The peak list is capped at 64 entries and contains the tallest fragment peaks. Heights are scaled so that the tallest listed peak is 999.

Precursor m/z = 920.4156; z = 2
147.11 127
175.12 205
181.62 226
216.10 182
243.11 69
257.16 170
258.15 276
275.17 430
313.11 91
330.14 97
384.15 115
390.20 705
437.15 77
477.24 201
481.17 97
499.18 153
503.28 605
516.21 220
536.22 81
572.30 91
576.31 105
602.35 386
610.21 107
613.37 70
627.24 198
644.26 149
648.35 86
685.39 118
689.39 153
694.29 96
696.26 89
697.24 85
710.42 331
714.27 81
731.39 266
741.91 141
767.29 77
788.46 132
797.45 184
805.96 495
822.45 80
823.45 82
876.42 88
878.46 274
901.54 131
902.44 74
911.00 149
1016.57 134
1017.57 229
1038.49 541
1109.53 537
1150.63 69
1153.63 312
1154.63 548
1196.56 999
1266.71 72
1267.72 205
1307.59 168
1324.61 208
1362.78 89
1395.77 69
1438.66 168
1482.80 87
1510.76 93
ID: ADTNNQSAC[Carbamidomethyl]FEVIDQK, 99%
PTMs: carbamidomethylation on C9; Molecular formula: C75H118N22O30S; Mass error: +3.3 ppm; Backbone bonds with an ion: 12 of 15; Observed mass: 1838.817 Da
Labelled peaks: [(147.11, "y1"), (216.10, "internal-TN"), (243.11, "internal-NQ"), (257.16, "y2-18"), (258.15, "y2-17"), (275.17, "y2"), (330.14, "internal-TNN"), (384.15, "b4-18"), (390.20, "y3"), (437.15, "internal-C[Carbamidomethyl]FE"), (499.18, "b5-17"), (503.28, "y4"), (516.21, "b5"), (536.22, "internal-C[Carbamidomethyl]FEV"), (602.35, "y5"), (627.24, "b6-17"), (644.26, "b6"), (714.27, "b7-17"), (731.39, "y6"), (878.46, "y7"), (1038.49, "y8"), (1109.53, "y9"), (1196.56, "y10"), (1307.59, "y11-17"), (1324.61, "y11"), (1438.66, "y12")]

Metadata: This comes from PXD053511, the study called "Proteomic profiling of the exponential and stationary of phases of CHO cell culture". The biological source of the sample is Cricetulus griseus. A non-antibody-producing CHO-K1GS cell line was grown in shake flasks to compare the proteome of exponential and stationary growth phases. Cells were harvested at 96 h (exponential, n = 4 flasks) and at 168 h (stationary, n = 4 flasks) after seeding. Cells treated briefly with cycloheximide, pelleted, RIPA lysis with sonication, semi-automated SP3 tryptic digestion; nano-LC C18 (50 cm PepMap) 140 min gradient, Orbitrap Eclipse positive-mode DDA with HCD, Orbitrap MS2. Experimental condition: strain: CHO-K1GS (non-antibody producing); material: cell pellet; medium: CD FortiCHO with 4 mM L-glutamine; treatment: cycloheximide before harvest; dose: 100 µg/ml for 5 min; time: 96 h (exponential phase). Proteolysis was carried out with trypsin. Which instrument and fragmentation? Orbitrap Eclipse and HCD.